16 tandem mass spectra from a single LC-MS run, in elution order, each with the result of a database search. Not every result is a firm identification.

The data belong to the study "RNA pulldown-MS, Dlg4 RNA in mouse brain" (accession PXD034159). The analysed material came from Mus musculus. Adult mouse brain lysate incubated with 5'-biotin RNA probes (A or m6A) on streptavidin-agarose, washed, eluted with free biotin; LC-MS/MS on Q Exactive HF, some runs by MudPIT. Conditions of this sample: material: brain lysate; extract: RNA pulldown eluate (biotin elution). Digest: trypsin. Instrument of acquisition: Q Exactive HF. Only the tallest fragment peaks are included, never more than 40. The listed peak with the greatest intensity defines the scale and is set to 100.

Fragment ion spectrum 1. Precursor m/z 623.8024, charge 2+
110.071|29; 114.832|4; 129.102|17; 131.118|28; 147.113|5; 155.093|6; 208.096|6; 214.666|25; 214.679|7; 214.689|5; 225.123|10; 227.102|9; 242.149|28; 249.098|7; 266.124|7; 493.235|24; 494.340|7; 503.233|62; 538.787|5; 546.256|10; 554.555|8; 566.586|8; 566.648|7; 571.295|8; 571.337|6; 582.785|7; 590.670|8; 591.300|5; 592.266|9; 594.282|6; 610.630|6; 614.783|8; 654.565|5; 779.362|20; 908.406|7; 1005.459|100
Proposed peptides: {"LQPEGQTSGSSR": "fairly high, 90%"}
Formula: C49H83N17O21 | Monoisotopic mass: 1245.5949 Da | Measured neutral mass: 1245.590 Da
Fragment ions:
  225.123 b2-NH3
  227.102 int PE
  242.149 b2
  493.235 y5
  503.233 y10^2
  594.282 y6
  779.362 y8
  908.406 y9
  1005.459 y10

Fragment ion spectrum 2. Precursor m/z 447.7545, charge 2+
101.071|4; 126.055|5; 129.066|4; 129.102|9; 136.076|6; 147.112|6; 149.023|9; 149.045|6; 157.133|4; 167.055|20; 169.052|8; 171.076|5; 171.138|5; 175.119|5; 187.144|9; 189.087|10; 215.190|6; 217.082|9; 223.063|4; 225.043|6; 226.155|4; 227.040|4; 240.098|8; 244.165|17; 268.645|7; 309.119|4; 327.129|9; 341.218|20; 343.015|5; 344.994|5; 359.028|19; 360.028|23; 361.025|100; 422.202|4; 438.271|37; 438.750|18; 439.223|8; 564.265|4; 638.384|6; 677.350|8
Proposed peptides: {"QQSLPPPK": "high, 99%"}
Formula: C40H67N11O12 | Monoisotopic mass: 893.4971 Da | Measured neutral mass: 893.494 Da
Fragment ions:
  101.071 a1
  129.102 y1-H2O
  147.112 y1
  226.155 y2-H2O
  240.098 b2-NH3
  244.165 y2
  327.129 b3-NH3
  341.218 y3
  438.271 y4
  438.750 precursor-H2O^2
  638.384 y6

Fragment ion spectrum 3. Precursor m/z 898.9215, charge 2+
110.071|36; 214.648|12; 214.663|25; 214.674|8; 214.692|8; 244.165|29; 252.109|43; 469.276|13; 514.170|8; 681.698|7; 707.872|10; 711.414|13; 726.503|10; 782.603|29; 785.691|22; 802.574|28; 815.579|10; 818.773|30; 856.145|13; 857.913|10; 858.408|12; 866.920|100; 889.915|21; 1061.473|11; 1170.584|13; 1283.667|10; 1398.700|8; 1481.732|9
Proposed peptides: {"HNM[Oxidation]DIGTWDNKGPAPK": "fairly high, 90%"}
Formula: C77H117N23O25S | Monoisotopic mass: 1795.8312 Da | Measured neutral mass: 1795.828 Da
Fragment ions:
  110.071 imm. H
  244.165 y2
  252.109 b2
  469.276 y5
  514.170 b4
  711.414 y7
  866.920 precursor-CH4SO^2
  889.915 precursor-H2O^2
  1170.584 y11
  1283.667 y12
  1398.700 y13
  1481.732 y14-CH4SO

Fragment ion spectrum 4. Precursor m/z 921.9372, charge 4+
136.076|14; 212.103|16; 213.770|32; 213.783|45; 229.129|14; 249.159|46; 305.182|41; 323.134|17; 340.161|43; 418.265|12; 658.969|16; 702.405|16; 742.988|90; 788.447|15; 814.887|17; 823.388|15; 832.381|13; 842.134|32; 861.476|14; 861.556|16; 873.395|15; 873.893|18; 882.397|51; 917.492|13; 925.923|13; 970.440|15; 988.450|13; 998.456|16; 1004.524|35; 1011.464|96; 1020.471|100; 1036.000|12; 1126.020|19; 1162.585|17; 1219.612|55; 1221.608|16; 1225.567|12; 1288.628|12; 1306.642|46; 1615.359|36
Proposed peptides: {"LYPQAQHSHYPHYSASATPNQSGGTSEIQELASK": "fairly high, 90%"}
Formula: C160H238N46O55 | Monoisotopic mass: 3683.7241 Da | Measured neutral mass: 3683.720 Da
Fragment ions:
  136.076 imm. Y
  212.103 int PN
  249.159 a2
  305.182 y3
  340.161 int PNQ
  418.265 y4
  788.447 y7
  814.887 y16-NH3^2
  882.397 b15-NH3^2
  917.492 y8
  925.923 b16-NH3^2
  1004.524 y9
  1011.464 b18-H2O^2
  1020.471 b18^2
  1126.020 b20^2
  1162.585 y11
  1219.612 y12
  1225.567 b10
  1288.628 y13-H2O
  1306.642 y13

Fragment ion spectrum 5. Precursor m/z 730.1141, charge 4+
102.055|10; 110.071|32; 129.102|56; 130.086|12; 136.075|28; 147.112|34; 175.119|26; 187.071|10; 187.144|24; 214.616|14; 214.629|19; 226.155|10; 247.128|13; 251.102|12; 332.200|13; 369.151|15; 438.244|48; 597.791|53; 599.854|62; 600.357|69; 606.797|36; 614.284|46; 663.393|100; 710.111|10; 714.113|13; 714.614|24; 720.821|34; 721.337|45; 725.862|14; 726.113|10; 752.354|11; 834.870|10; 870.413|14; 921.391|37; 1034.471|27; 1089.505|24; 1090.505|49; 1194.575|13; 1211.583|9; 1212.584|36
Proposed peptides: {"LEERYDDLKEEM[Oxidation]TLM[Oxidation]LNVPKPGHK": "fairly high, 90%"}
Formula: C126H205N33O42S2 | Monoisotopic mass: 2916.4361 Da | Measured neutral mass: 2916.427 Da
Fragment ions:
  102.055 imm. E
  110.071 imm. H
  129.102 y1-H2O
  130.086 y1-NH3
  136.075 imm. Y
  147.112 y1
  332.200 y6^2
  438.244 y4
  663.393 y6
  714.113 precursor-CH4SO^4
  725.862 precursor-NH3^4
  726.113 precursor-NH3^4 isotope
  752.354 b18^3
  834.870 b13^2
  921.391 b7
  1034.471 b8

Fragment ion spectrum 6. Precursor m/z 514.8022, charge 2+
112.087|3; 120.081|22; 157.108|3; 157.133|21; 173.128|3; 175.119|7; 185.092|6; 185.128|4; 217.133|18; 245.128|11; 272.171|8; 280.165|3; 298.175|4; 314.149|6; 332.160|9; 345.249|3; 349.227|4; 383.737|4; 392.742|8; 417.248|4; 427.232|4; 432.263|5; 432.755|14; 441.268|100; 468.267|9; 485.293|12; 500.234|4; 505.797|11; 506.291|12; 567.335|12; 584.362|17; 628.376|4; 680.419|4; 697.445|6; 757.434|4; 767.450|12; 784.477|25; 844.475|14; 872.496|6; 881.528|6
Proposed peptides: no confident match
Measured neutral mass: 1027.590 Da

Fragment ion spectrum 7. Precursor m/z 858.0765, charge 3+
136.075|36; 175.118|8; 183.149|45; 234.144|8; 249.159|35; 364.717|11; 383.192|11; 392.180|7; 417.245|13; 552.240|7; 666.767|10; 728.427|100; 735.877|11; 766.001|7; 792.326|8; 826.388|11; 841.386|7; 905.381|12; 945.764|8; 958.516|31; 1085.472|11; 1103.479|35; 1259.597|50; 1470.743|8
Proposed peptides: {"LYDM[Oxidation]QHTPTPIGDETEPTIIER": "fairly high, 90%"}
Formula: C111H174N28O40S | Monoisotopic mass: 2571.2163 Da | Measured neutral mass: 2571.208 Da
Fragment ions:
  136.075 imm. Y
  175.118 y1
  249.159 a2
  364.717 y6^2
  383.192 int PIGD
  392.180 b3
  417.245 y3
  552.240 b9^2
  728.427 y6
  841.386 b7-CH4SO
  905.381 b7
  958.516 y8
  1085.472 b9-H2O
  1103.479 b9
  1259.597 y11

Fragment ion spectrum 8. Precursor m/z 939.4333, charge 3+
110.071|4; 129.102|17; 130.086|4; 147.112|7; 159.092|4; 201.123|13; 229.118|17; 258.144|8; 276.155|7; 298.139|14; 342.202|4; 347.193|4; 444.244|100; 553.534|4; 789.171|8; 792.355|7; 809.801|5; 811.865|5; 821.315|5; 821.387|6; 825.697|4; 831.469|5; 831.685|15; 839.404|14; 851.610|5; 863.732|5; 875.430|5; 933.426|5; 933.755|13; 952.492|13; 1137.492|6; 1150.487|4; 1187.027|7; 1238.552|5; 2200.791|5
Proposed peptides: {"DLLTHC[Carbamidomethyl]VIQDDLDKDC[Carbamidomethyl]SNMVPAEK": "fairly high, 90%"}
Formula: C116H190N32O43S3 | Monoisotopic mass: 2815.2827 Da | Measured neutral mass: 2815.278 Da
Fragment ions:
  110.071 imm. H
  129.102 y1-H2O
  130.086 y1-NH3
  147.112 y1
  201.123 a2
  229.118 b2
  258.144 y2-H2O
  276.155 y2
  298.139 int PAE
  342.202 b3
  347.193 y3
  444.244 y4
  825.697 y21^3
  839.404 b7
  875.430 y8
  933.426 precursor-H2O^3
  933.755 precursor-NH3^3
  952.492 b8
  1137.492 b19^2
  1150.487 y10
  1187.027 b20^2

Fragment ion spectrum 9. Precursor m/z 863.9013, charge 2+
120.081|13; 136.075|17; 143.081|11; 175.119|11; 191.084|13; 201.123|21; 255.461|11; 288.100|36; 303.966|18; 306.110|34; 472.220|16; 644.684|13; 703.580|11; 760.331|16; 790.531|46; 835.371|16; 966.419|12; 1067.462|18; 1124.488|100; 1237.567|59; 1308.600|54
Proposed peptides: {"SMSLALGTMTEEETAR": "high, 99%"}
Formula: C69H119N19O28S2 | Monoisotopic mass: 1725.7913 Da | Measured neutral mass: 1725.788 Da
Fragment ions:
  175.119 y1
  191.084 a2
  201.123 int SL
  288.100 b3-H2O
  306.110 b3
  472.220 b5-H2O
  835.371 y7
  966.419 y8
  1067.462 y9
  1124.488 y10
  1237.567 y11
  1308.600 y12

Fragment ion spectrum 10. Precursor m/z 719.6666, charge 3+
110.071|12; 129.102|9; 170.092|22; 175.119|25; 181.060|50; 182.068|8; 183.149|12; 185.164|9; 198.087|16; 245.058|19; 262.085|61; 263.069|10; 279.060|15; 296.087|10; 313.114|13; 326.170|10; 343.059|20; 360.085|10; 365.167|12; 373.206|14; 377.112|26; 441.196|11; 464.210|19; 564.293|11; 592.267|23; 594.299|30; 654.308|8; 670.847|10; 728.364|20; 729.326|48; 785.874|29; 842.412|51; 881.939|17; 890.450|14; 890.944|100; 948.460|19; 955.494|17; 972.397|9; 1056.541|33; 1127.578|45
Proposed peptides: unassigned
Measured neutral mass: 2155.978 Da

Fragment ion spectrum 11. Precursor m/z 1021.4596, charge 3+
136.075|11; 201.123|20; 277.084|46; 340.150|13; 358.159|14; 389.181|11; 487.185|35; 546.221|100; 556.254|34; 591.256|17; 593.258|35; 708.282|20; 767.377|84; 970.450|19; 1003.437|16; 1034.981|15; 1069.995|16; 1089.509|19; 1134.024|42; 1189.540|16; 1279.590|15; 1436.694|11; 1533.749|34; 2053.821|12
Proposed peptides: {"EVEM[Oxidation]YQGAAQYENPPHIYALADSMYR": "fairly high, 90%"}
Formula: C135H196N34O44S2 | Monoisotopic mass: 3061.3586 Da | Measured neutral mass: 3061.357 Da
Fragment ions:
  136.075 imm. Y
  201.123 a2
  277.084 int EM[Oxidation]
  340.150 b3-H2O
  358.159 b3
  487.185 b4-H2O
  556.254 y4
  767.377 y13^2
  970.450 y16^2
  1069.995 y18^2
  1089.509 y9
  1134.024 y20^2
  1189.540 y21-NH3^2
  1279.590 y22^2
  1436.694 y12
  1533.749 y13

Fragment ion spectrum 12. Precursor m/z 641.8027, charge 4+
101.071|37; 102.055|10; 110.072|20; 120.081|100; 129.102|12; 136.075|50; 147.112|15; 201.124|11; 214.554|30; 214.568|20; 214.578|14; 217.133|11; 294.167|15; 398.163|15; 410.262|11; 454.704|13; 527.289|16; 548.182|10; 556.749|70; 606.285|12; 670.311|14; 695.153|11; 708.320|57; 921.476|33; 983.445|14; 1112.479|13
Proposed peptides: {"RHPC[Carbamidomethyl]EDIFGVQLEGAFPDTM[Oxidation]TK": "fairly high, 90%"}
Formula: C111H170N30O36S2 | Monoisotopic mass: 2563.1835 Da | Measured neutral mass: 2563.182 Da
Fragment ions:
  101.071 imm. Q
  102.055 imm. E
  110.072 imm. H
  120.081 imm. F
  129.102 y1-H2O
  147.112 y1
  294.167 b2
  398.163 b6^2
  454.704 b7^2
  556.749 b9^2
  606.285 b10^2
  670.311 b11^2
  708.320 y6
  983.445 y9

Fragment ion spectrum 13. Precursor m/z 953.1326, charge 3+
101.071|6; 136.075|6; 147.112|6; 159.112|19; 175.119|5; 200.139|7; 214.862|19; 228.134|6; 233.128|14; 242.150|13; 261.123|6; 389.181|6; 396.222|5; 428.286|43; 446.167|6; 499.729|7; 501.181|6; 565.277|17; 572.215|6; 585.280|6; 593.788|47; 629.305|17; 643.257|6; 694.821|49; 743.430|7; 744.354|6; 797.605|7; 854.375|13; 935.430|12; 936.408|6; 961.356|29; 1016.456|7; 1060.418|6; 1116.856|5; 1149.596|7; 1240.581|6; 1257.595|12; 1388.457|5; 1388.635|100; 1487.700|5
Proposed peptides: {"QVSVTNDGSQLGALVPSEC[Carbamidomethyl]GDLSDPALK": "fairly high, 90%"}
Formula: C119H197N33O46S | Monoisotopic mass: 2856.3811 Da | Measured neutral mass: 2856.376 Da
Fragment ions:
  101.071 a1
  147.112 y1
  200.139 a2
  228.134 b2
  242.150 int QL
  396.222 b4-H2O
  428.286 y4
  446.167 int C[Carbamidomethyl]GDL
  694.821 y13^2
  743.430 y7
  744.354 b7
  1016.456 b10
  1240.581 b13-NH3
  1257.595 b13
  1388.635 y13
  1487.700 y14

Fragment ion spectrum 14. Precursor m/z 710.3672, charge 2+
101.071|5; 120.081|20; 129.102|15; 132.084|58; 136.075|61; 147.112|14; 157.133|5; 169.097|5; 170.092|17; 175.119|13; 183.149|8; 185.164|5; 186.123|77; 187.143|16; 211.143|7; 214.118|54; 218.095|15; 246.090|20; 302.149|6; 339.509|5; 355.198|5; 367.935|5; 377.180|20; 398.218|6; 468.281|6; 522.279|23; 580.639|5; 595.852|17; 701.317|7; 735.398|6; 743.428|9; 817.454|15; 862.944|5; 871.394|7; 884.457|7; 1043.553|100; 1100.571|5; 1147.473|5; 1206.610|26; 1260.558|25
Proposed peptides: {"NVYPEDMIVALR": "fairly high, 90%"}
Formula: C63H102N16O19S | Monoisotopic mass: 1418.7228 Da | Measured neutral mass: 1418.720 Da
Fragment ions:
  136.075 imm. Y
  175.119 y1
  186.123 a2
  214.118 b2
  377.180 b3
  522.279 y9^2
  817.454 y7
  1043.553 y9
  1206.610 y10

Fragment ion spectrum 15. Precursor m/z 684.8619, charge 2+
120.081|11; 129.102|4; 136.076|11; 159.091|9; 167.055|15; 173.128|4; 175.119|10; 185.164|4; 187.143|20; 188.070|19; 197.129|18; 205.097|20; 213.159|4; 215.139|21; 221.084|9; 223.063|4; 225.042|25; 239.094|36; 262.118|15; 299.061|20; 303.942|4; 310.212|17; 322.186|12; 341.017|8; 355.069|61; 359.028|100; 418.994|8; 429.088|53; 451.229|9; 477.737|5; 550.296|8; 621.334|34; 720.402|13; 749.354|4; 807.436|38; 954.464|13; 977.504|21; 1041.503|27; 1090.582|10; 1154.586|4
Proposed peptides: {"LTLSM[Oxidation]SVAVEFR": "high, 99%"}
Formula: C60H101N15O19S | Monoisotopic mass: 1367.7119 Da | Measured neutral mass: 1367.709 Da
Fragment ions:
  120.081 imm. F
  175.119 y1
  187.143 a2
  197.129 b2-H2O
  215.139 b2
  310.212 b3-H2O
  322.186 y2
  451.229 y3
  477.737 y8^2
  550.296 y4
  621.334 y5
  720.402 y6
  807.436 y7
  954.464 y8
  977.504 y9-CH4SO
  1041.503 y9
  1090.582 y10-CH4SO
  1154.586 y10

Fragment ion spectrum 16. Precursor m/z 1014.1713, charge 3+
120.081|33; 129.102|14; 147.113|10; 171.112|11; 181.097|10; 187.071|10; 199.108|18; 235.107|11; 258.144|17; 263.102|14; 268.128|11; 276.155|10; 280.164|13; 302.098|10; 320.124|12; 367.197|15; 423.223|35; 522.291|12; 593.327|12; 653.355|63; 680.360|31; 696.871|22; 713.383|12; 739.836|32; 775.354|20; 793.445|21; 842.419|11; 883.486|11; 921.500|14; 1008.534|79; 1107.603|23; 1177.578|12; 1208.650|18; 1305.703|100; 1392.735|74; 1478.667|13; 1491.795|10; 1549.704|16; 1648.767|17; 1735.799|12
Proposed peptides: {"FNGSTEALDKLDADAVSPTVSQLSAVFEK with an M+1 precursor": "fairly high, 90%"}
Formula: C133H211N33O48 | Monoisotopic mass: 3038.5084 Da | Measured neutral mass: 3039.492 Da (M+1 peak)
Fragment ions:
  120.081 imm. F
  129.102 y1-H2O
  147.113 y1
  171.112 int AV
  181.097 int PT-H2O
  187.071 int DA
  199.108 int PT
  258.144 y2-H2O
  276.155 y2
  302.098 int DAD
  423.223 y3
  522.291 y4
  593.327 y5
  653.355 y12^2
  680.360 y6
  696.871 y13^2
  793.445 y7
  921.500 y8
  1008.534 y9
  1107.603 y10
  1208.650 y11
  1305.703 y12
  1392.735 y13
  1491.795 y14